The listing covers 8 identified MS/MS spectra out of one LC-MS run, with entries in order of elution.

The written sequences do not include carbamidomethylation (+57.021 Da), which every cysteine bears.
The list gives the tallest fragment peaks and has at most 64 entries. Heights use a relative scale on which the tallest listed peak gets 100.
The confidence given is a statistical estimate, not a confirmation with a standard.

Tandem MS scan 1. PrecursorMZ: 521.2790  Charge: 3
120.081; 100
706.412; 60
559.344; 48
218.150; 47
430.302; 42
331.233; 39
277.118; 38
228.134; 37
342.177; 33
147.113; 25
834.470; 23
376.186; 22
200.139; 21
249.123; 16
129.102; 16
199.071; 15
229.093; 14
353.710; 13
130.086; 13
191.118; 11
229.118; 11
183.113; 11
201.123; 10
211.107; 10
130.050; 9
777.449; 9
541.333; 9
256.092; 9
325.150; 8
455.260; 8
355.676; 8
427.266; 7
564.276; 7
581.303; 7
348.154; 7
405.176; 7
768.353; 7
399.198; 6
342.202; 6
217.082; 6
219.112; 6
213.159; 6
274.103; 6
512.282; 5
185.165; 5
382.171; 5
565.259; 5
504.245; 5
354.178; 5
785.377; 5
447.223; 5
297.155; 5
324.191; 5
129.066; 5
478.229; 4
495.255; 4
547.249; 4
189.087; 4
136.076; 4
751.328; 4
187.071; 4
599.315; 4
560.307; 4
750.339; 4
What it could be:
- LNNLGSEGAFEVLAK: secure
Matched intensity: 91%
From protein: Aminotransferase (COPRO5265_1194, B5Y9Q5)
Organism: Coprothermobacter proteolyticus
Order not shown by the fragments: L1-N2
Marked peaks:
120.081; 100 F immonium
706.412; 60 y6
559.344; 48 y5
218.150; 47 y2
430.302; 42 y4
331.233; 39 y3
277.118; 38 FE internal
228.134; 37 b2
342.177; 33 b3
147.113; 25 y1
834.470; 23 y8
376.186; 22 FEV internal
200.139; 21 a2
249.123; 16 FE-CO internal
129.102; 16 y1-H2O
199.071; 15 SE-H2O internal
229.093; 14 NN internal
353.710; 13 y6²⁺
130.086; 13 y1-NH3
191.118; 11 AF-CO internal
229.118; 11 EV internal
183.113; 11 ?
201.123; 10 y2-NH3
211.107; 10 b2-NH3
130.050; 9 ?
777.449; 9 y7
541.333; 9 y5-H2O
256.092; 9 GSE-H2O internal
325.150; 8 b3-NH3
455.260; 8 b4
355.676; 8 ?
427.266; 7 a4
564.276; 7 ?
581.303; 7 b6-H2O
348.154; 7 AFE internal
405.176; 7 EGAF internal
768.353; 7 b8-NH3
399.198; 6 NNLG internal
342.202; 6 EVL internal
217.082; 6 SE internal
219.112; 6 AF internal
213.159; 6 VL internal
274.103; 6 GSE internal
512.282; 5 b5
185.165; 5 VL-CO internal
382.171; 5 ?
565.259; 5 ?
504.245; 5 ?
354.178; 5 ?
785.377; 5 b8
447.223; 5 AFEV internal
297.155; 5 ?
324.191; 5 EVL-H2O internal
129.066; 5 GA internal
478.229; 4 ?
495.255; 4 b5-NH3
547.249; 4 ?
189.087; 4 SE-CO internal
136.076; 4 ?
751.328; 4 ?
187.071; 4 EG internal
599.315; 4 b6
560.307; 4 ?
750.339; 4 ?

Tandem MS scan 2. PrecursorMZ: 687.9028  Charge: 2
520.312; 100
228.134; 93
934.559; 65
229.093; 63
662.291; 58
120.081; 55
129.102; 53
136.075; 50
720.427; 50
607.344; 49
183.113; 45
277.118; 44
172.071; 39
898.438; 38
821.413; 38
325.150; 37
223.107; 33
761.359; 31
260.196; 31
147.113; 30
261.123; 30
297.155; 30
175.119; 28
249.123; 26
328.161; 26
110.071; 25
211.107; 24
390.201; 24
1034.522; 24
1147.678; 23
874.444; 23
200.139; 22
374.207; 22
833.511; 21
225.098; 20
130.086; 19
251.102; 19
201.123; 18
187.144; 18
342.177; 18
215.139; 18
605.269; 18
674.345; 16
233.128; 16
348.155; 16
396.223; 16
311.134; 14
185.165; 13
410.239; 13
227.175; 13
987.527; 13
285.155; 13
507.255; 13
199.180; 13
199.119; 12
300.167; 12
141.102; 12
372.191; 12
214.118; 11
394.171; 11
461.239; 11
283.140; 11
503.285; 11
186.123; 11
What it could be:
- INGGVTILSPYLK: secure
Matched intensity: 48%
From protein: Glucose-1-phosphate adenylyltransferase (glgC, A3DK82)
Organism: Acetivibrio thermocellus
Order not shown by the fragments: I1-N2, P10-Y11
Marked peaks:
520.312; 100 y4
228.134; 93 b2
934.559; 65 y8
229.093; 63 NGG internal
662.291; 58 ?
120.081; 55 ?
129.102; 53 y1-H2O
136.075; 50 Y immonium
720.427; 50 y6
607.344; 49 y5
183.113; 45 ?
277.118; 44 ?
172.071; 39 ?
898.438; 38 ?
821.413; 38 ?
325.150; 37 b4-NH3
223.107; 33 ?
761.359; 31 ?
260.196; 31 y2
147.113; 30 y1
261.123; 30 ?
297.155; 30 ?
175.119; 28 ?
249.123; 26 ?
328.161; 26 NGGV internal
110.071; 25 ?
211.107; 24 b2-NH3
390.201; 24 ?
1034.522; 24 ?
1147.678; 23 y11
874.444; 23 ?
200.139; 22 a2
374.207; 22 PYL internal
833.511; 21 y7
225.098; 20 ?
130.086; 19 y1-NH3
251.102; 19 ?
201.123; 18 ?
187.144; 18 ?
342.177; 18 b4
215.139; 18 ?
605.269; 18 ?
674.345; 16 ?
233.128; 16 ?
348.155; 16 SPY internal
396.223; 16 ?
311.134; 14 ?
185.165; 13 ?
410.239; 13 ?
227.175; 13 ?
987.527; 13 ?
285.155; 13 b3
507.255; 13 ?
199.180; 13 ?
199.119; 12 ?
300.167; 12 ?
141.102; 12 ?
372.191; 12 ?
214.118; 11 GGV internal
394.171; 11 ?
461.239; 11 LSPY internal
283.140; 11 ?
503.285; 11 y4-NH3
186.123; 11 ?

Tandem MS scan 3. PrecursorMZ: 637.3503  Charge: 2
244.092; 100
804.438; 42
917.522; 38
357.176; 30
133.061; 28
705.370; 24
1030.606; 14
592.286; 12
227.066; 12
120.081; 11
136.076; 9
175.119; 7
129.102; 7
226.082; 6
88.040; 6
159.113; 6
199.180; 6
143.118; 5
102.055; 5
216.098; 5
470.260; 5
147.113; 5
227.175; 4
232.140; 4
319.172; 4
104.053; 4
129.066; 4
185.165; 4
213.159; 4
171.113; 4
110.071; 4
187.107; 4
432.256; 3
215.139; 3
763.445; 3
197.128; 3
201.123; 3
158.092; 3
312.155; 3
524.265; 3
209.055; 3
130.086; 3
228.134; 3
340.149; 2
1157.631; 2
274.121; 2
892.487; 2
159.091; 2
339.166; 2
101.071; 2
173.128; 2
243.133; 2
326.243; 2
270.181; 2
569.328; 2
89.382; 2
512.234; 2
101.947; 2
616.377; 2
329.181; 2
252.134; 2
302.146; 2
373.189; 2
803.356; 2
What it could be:
- DQIIVICLSGR: secure
Matched intensity: 72%
From protein: Tryptophan synthase beta chain (trpB, A3DFB4)
Organism: Acetivibrio thermocellus
Order not shown by the fragments: D1-Q2
Marked peaks:
244.092; 100 b2
804.438; 42 y7
917.522; 38 y8
357.176; 30 b3
133.061; 28 ?
705.370; 24 y6
1030.606; 14 y9
592.286; 12 y5
227.066; 12 b2-NH3
120.081; 11 ?
136.076; 9 ?
175.119; 7 y1
129.102; 7 ?
226.082; 6 b2-H2O
88.040; 6 a1
159.113; 6 ?
199.180; 6 II-CO internal
143.118; 5 ?
102.055; 5 ?
216.098; 5 a2
470.260; 5 b4
147.113; 5 ?
227.175; 4 II internal
232.140; 4 y2
319.172; 4 y3
104.053; 4 ?
129.066; 4 ?
185.165; 4 IV-CO internal
213.159; 4 IV internal
171.113; 4 ?
110.071; 4 ?
187.107; 4 ?
432.256; 3 y4
215.139; 3 ?
763.445; 3 ?
197.128; 3 ?
201.123; 3 LS internal
158.092; 3 y1-NH3
312.155; 3 ?
524.265; 3 ?
209.055; 3 ?
130.086; 3 ?
228.134; 3 ?
340.149; 2 b3-NH3
1157.631; 2 ?
274.121; 2 IC internal
892.487; 2 ?
159.091; 2 ?
339.166; 2 b3-H2O
101.071; 2 Q immonium
173.128; 2 LS-CO internal
243.133; 2 ?
326.243; 2 IIV internal
270.181; 2 ?
569.328; 2 b5
89.382; 2 ?
512.234; 2 ?
101.947; 2 ?
616.377; 2 ?
329.181; 2 a3
252.134; 2 ?
302.146; 2 y3-NH3
373.189; 2 VIC internal
803.356; 2 ?

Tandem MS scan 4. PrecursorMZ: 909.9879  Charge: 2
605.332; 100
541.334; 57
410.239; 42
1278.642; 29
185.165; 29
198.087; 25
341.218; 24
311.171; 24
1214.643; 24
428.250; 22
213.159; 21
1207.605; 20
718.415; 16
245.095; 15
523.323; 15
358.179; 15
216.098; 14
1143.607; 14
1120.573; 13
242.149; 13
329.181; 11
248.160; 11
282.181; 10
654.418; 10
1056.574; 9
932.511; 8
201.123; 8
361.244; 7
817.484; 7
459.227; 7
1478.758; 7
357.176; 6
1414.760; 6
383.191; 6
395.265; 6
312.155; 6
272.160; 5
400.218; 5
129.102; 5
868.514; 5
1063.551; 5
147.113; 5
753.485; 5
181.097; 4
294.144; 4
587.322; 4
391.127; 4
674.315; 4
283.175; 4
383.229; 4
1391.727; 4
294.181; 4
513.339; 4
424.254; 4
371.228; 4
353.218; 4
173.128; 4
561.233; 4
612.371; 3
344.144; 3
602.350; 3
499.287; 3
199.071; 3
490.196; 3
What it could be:
- VIQSIASGMDVLPM[+15.9949]ITK: secure
Matched intensity: 88%
From protein: L-threonine 3-dehydrogenase Tdh (tdh, L7VMY8)
Organism: Thermoclostridium stercorarium
Order not shown by the fragments: V1-I2, P13-M14
Marked peaks:
605.332; 100 y5
541.334; 57 b5
410.239; 42 b4-H2O
1278.642; 29 y12
185.165; 29 a2
198.087; 25 QS-H2O internal
341.218; 24 b3
311.171; 24 IQS-H2O internal
1214.643; 24 b12
428.250; 22 b4
213.159; 21 b2
1207.605; 20 y11
718.415; 16 y6
245.095; 15 PM[+15.9949] internal
523.323; 15 b5-H2O
358.179; 15 LPM[+15.9949] internal
216.098; 14 QS internal
1143.607; 14 y11-CH4SO
1120.573; 13 y10
242.149; 13 IQ internal
329.181; 11 IQS internal
248.160; 11 y2
282.181; 10 ?
654.418; 10 y6-CH4SO
1056.574; 9 y10-CH4SO
932.511; 8 y8
201.123; 8 SI internal
361.244; 7 y3
817.484; 7 y7
459.227; 7 MDVL internal
1478.758; 7 y14
357.176; 6 ?
1414.760; 6 y14-CH4SO
383.191; 6 ?
395.265; 6 ?
312.155; 6 ?
272.160; 5 SIA internal
400.218; 5 QSIA internal
129.102; 5 y1-H2O
868.514; 5 y8-CH4SO
1063.551; 5 y9
147.113; 5 y1
753.485; 5 y7-CH4SO
181.097; 4 ?
294.144; 4 ?
587.322; 4 y5-H2O
391.127; 4 SGMD internal
674.315; 4 ?
283.175; 4 ?
383.229; 4 ?
1391.727; 4 y13
294.181; 4 ?
513.339; 4 a5
424.254; 4 ?
371.228; 4 ?
353.218; 4 ?
173.128; 4 SI-CO internal
561.233; 4 ?
612.371; 3 b6
344.144; 3 ?
602.350; 3 ?
499.287; 3 ?
199.071; 3 ?
490.196; 3 ?

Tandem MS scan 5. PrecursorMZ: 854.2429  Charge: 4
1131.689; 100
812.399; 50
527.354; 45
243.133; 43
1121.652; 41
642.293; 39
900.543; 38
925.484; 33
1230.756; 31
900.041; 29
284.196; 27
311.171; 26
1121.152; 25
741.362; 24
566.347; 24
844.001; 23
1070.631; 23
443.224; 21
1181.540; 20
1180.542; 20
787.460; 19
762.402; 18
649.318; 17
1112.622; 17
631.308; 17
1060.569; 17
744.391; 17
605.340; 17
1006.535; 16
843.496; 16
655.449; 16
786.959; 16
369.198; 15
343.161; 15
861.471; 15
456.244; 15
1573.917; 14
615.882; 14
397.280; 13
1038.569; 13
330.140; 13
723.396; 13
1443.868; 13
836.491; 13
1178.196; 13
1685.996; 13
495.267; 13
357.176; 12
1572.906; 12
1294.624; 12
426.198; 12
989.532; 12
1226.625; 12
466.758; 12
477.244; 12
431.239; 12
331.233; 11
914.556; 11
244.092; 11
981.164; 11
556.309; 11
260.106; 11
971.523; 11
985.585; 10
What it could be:
- IETGTFLVAGAITGGNILLENVVPEHLKPVIAK: secure
Matched intensity: 63%
From protein: UDP-N-acetylglucosamine 1-carboxyvinyltransferase (murAA, F4LR45)
Organism: Tepidanaerobacter acetatoxydans
Order not shown by the fragments: I1-E2, T3-F6, A9-G10, G14-I17, N21-V22, P24-L27, P29-V30, I31-K33
Marked peaks:
1131.689; 100 y10
812.399; 50 ?
527.354; 45 y5
243.133; 43 b2
1121.652; 41 y21²⁺+i
642.293; 39 ?
900.543; 38 y16²⁺+i
925.484; 33 ?
1230.756; 31 y11
900.041; 29 y16²⁺
284.196; 27 LVA internal
311.171; 26 ?
1121.152; 25 y21²⁺
741.362; 24 ?
566.347; 24 y10²⁺
844.001; 23 y15²⁺+i
1070.631; 23 y20²⁺
443.224; 21 ?
1181.540; 20 ?
1180.542; 20 ?
787.460; 19 y14²⁺+i
762.402; 18 b7
649.318; 17 b6
1112.622; 17 ?
631.308; 17 b6-H2O
1060.569; 17 b11
744.391; 17 b7-H2O
605.340; 17 PEHLK internal
1006.535; 16 ?
843.496; 16 y15²⁺
655.449; 16 y6
786.959; 16 y14²⁺
369.198; 15 ?
343.161; 15 ENV internal
861.471; 15 b8
456.244; 15 LENV internal
1573.917; 14 y14+i
615.882; 14 y11²⁺
397.280; 13 ?
1038.569; 13 ?
330.140; 13 TGGN internal
723.396; 13 ?
1443.868; 13 y13
836.491; 13 ?
1178.196; 13 ?
1685.996; 13 y15
495.267; 13 ?
357.176; 12 LEN internal
1572.906; 12 y14
1294.624; 12 ?
426.198; 12 ?
989.532; 12 b10
1226.625; 12 ?
466.758; 12 ?
477.244; 12 PEHL internal
431.239; 12 ?
331.233; 11 y3
914.556; 11 ?
244.092; 11 EN internal
981.164; 11 ?
556.309; 11 ?
260.106; 11 ?
971.523; 11 b10-H2O
985.585; 10 ?
Probable second peptide in the scan: NPVLEGILLDGSEGMLIAVGTDGHR [z=3] - b3 = 311.17, y3 = 369.20, y6 = 642.29, y7 = 741.36, y8 = 812.40, b8 = 836.49, y9 = 925.48, y10 = 1038.57, y12 = 1226.63

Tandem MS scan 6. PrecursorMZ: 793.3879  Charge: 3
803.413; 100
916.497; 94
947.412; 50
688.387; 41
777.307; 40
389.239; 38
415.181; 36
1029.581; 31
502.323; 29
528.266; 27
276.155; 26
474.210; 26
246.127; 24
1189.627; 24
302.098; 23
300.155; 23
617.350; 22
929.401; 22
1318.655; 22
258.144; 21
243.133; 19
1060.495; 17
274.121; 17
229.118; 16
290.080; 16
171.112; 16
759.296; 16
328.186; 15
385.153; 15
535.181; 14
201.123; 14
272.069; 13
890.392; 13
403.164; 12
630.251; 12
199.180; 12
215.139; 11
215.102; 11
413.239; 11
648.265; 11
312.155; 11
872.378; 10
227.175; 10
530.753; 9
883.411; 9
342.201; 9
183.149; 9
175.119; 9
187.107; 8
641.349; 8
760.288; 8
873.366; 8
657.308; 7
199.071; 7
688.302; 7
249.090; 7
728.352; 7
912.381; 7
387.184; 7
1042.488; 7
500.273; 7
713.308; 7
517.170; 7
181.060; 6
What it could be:
- M[+15.9949]TGNDLELGIECLIDADILEK: secure
Matched intensity: 82%
From protein: Beta sliding clamp (Cthe_2372, A3DHZ5)
Organism: Acetivibrio thermocellus
Order not shown by the fragments: M1-T2, G3-D5, E11-C12, E20-K21
Marked peaks:
803.413; 100 y7
916.497; 94 y8
947.412; 50 b9
688.387; 41 y6
777.307; 40 b7
389.239; 38 y3
415.181; 36 IDAD internal
1029.581; 31 y9
502.323; 29 y4
528.266; 27 ?
276.155; 26 y2
474.210; 26 ?
246.127; 24 CL-CO internal
1189.627; 24 ?
302.098; 23 DAD internal
300.155; 23 ELG internal
617.350; 22 y5
929.401; 22 b9-H2O
1318.655; 22 y11
258.144; 21 y2-H2O
243.133; 19 LE internal
1060.495; 17 b10
274.121; 17 CL internal
229.118; 16 DL internal
290.080; 16 EC internal
171.112; 16 LG internal
759.296; 16 b7-H2O
328.186; 15 ?
385.153; 15 IEC-H2O internal
535.181; 14 b5
201.123; 14 DL-CO internal
272.069; 13 EC-H2O internal
890.392; 13 b8
403.164; 12 IEC internal
630.251; 12 b6-H2O
199.180; 12 LI-CO internal
215.139; 11 LE-CO internal
215.102; 11 ?
413.239; 11 LELG internal
648.265; 11 b6
312.155; 11 ?
872.378; 10 b8-H2O
227.175; 10 LI internal
530.753; 9 ?
883.411; 9 b9-CH4SO
342.201; 9 LID internal
183.149; 9 ?
175.119; 9 ?
187.107; 8 ?
641.349; 8 ?
760.288; 8 b7-NH3
873.366; 8 b8-NH3
657.308; 7 ?
199.071; 7 ?
688.302; 7 ?
249.090; 7 b2
728.352; 7 ?
912.381; 7 ?
387.184; 7 ?
1042.488; 7 b10-H2O
500.273; 7 ?
713.308; 7 b7-CH4SO
517.170; 7 b5-H2O
181.060; 6 ?

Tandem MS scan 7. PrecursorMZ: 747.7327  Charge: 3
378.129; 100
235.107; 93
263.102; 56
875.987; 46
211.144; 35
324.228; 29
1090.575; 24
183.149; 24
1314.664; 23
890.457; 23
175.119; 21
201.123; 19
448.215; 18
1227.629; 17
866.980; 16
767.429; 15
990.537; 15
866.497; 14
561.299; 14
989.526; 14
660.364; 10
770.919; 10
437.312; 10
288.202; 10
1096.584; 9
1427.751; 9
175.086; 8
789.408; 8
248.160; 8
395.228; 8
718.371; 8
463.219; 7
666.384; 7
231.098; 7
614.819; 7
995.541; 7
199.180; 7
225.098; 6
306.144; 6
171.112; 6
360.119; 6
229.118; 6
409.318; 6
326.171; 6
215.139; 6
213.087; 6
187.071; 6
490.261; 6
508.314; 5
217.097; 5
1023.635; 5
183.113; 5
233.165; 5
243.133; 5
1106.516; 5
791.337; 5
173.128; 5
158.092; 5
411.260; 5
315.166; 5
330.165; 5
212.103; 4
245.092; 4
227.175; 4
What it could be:
- DFDIPLLLSHTVTEVLGSER: secure
Matched intensity: 79%
From protein: Sarcosine oxidase alpha subunit (COPRO5265_0271, B5Y792)
Organism: Coprothermobacter proteolyticus
Order not shown by the fragments: D1-F2, P5-L6, G17-E19
Marked peaks:
378.129; 100 b3
235.107; 93 a2
263.102; 56 b2
875.987; 46 y16²⁺
211.144; 35 IP internal
324.228; 29 IPL internal
1090.575; 24 y10
183.149; 24 IP-CO internal
1314.664; 23 y12
890.457; 23 y8
175.119; 21 y1
201.123; 19 LS internal
448.215; 18 y4
1227.629; 17 y11
866.980; 16 y16-H2O²⁺
767.429; 15 ?
990.537; 15 y9+i
866.497; 14 ?
561.299; 14 y5
989.526; 14 y9
660.364; 10 y6
770.919; 10 y14²⁺
437.312; 10 IPLL internal
288.202; 10 ?
1096.584; 9 ?
1427.751; 9 y13
175.086; 8 ?
789.408; 8 y7
248.160; 8 ?
395.228; 8 ?
718.371; 8 ?
463.219; 7 ?
666.384; 7 ?
231.098; 7 TE internal
614.819; 7 ?
995.541; 7 ?
199.180; 7 LL-CO internal
225.098; 6 SH internal
306.144; 6 ?
171.112; 6 LG internal
360.119; 6 b3-H2O
229.118; 6 DI internal
409.318; 6 ?
326.171; 6 DIP internal
215.139; 6 ?
213.087; 6 TE-H2O internal
187.071; 6 ?
490.261; 6 ?
508.314; 5 ?
217.097; 5 ?
1023.635; 5 ?
183.113; 5 LS-H2O internal
233.165; 5 ?
243.133; 5 ?
1106.516; 5 ?
791.337; 5 ?
173.128; 5 LS-CO internal
158.092; 5 y1-NH3
411.260; 5 ?
315.166; 5 ?
330.165; 5 VTE internal
212.103; 4 ?
245.092; 4 b2-H2O
227.175; 4 LL internal

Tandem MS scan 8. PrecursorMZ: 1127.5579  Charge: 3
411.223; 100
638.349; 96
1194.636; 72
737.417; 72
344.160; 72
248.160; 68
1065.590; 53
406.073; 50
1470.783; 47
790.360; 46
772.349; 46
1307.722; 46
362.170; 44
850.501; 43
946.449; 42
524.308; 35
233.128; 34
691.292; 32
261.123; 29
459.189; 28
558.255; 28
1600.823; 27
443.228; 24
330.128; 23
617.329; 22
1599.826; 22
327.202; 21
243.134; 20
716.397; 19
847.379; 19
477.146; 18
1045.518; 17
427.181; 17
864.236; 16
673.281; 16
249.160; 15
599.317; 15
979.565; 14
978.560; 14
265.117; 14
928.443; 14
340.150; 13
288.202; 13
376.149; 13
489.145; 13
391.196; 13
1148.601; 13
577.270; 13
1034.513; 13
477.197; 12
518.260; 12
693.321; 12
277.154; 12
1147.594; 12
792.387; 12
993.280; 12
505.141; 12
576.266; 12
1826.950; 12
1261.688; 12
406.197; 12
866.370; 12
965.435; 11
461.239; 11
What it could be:
- DVDPYTVGVVFASGM[+15.9949]GGLEYLESQIVNLYTK: secure
Matched intensity: 78%
From protein: 3-oxoacyl-[acyl-carrier-protein] synthase 2 (fabF, B5Y774)
Organism: Coprothermobacter proteolyticus
Order not shown by the fragments: D1-D3, Y5-T6, F11-M15, G16-L18, T30-K31
Marked peaks:
411.223; 100 y3
638.349; 96 y5
1194.636; 72 y10
737.417; 72 y6
344.160; 72 PYT-H2O internal
248.160; 68 y2
1065.590; 53 y9
406.073; 50 ?
1470.783; 47 y12
790.360; 46 b7
772.349; 46 b7-H2O
1307.722; 46 y11
362.170; 44 PYT internal
850.501; 43 y7
946.449; 42 b9
524.308; 35 y4
233.128; 34 PY-CO internal
691.292; 32 b6
261.123; 29 PY internal
459.189; 28 ?
558.255; 28 ?
1600.823; 27 y13+i
443.228; 24 ?
330.128; 23 b3
617.329; 22 PYTVGV internal
1599.826; 22 y13
327.202; 21 IVN internal
243.134; 20 LE internal
716.397; 19 ?
847.379; 19 b8
477.146; 18 ?
1045.518; 17 b10
427.181; 17 b4
864.236; 16 ?
673.281; 16 b6-H2O
249.160; 15 YL-CO internal
599.317; 15 ?
979.565; 14 y8+i
978.560; 14 y8
265.117; 14 YT internal
928.443; 14 b9-H2O
340.150; 13 ?
288.202; 13 ?
376.149; 13 DPY internal
489.145; 13 ?
391.196; 13 NLY internal
1148.601; 13 ?
577.270; 13 ?
1034.513; 13 ?
477.197; 12 DPYT internal
518.260; 12 PYTVG internal
693.321; 12 ?
277.154; 12 YL internal
1147.594; 12 ?
792.387; 12 ?
993.280; 12 ?
505.141; 12 ?
576.266; 12 ?
1826.950; 12 y16
1261.688; 12 ?
406.197; 12 LEY internal
866.370; 12 ?
965.435; 11 ?
461.239; 11 PYTV internal
Probable second peptide in the scan: CDMVDDEELLELVEM[+15.9949]EIR [z=2] - y2 = 288.20, y5 = 693.32, y6 = 792.39, y8 = 1034.51, y9 = 1147.59

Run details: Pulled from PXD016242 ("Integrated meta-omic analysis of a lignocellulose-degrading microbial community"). Recorded for this sample: organism: SEM1b microbial consortium (Ruminiclostridium thermocellum, Coprothermobacter proteolyticus, Methanothermobacter thermautotrophicus and others); material: cells from culture; medium: spruce cellulose medium; time: 18 h. Proteins were subjected to digestion with trypsin. Mass spectrometer: Q Exactive. Fragmentation method: HCD.